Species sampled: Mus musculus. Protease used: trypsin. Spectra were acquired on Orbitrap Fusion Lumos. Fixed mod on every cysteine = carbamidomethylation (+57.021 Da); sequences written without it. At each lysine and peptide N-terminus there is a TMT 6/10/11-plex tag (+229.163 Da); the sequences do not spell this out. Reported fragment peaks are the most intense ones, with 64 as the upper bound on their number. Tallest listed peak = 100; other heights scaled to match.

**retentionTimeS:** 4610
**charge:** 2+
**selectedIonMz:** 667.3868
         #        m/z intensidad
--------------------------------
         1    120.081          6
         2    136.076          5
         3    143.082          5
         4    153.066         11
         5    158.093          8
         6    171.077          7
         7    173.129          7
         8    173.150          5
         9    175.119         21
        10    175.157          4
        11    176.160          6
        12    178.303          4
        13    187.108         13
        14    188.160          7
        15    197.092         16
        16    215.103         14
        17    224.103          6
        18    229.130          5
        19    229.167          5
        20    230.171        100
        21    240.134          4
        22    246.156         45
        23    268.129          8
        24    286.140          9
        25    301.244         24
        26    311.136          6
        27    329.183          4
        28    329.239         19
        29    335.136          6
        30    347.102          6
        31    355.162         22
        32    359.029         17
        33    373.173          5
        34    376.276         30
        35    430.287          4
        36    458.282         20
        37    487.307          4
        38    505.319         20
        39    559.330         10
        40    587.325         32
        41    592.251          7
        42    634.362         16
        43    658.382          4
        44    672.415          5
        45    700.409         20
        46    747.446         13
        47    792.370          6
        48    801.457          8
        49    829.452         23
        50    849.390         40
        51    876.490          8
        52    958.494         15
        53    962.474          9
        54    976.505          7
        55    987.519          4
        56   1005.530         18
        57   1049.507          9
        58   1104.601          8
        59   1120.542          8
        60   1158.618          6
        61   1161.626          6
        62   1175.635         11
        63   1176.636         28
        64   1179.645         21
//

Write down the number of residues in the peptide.
Peptide length = 7 residues.

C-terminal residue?
Lysine (K).

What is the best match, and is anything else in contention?
VEELEEK
ID confidence: 99%
Not ruled out: none close

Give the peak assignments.
376.276 (y1+ +K); 505.319 (y2+ +E); 634.362 (y3+ +E); 747.446 (y4+ +L); 876.490 (y5+ +E); 1005.530 (y6+ +E); 329.239 (b1+ +V); 458.282 (b2+ +E); 587.325 (b3+ +E); 700.409 (b4+ +L); 829.452 (b5+ +E); 958.494 (b6+ +E); 487.307 (y2-H2O+); 987.519 (y6-H2O+); 301.244 (a1+); 430.287 (a2+); 559.330 (a3+); 672.415 (a4+); 801.457 (a5+); 658.382 (p-H2O++); 230.171 (cleaved tag)

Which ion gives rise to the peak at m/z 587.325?
Peak at m/z 587.325, assigned b3+: the first 3 residues (VEE), charge 1+.

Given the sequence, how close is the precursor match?
The deviation from the calculated m/z of 667.3844 is +3.6 ppm.

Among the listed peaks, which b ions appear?
b1, b2, b3, b4, b5 and b6.

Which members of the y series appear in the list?
y1, y2, y3, y4, y5 and y6.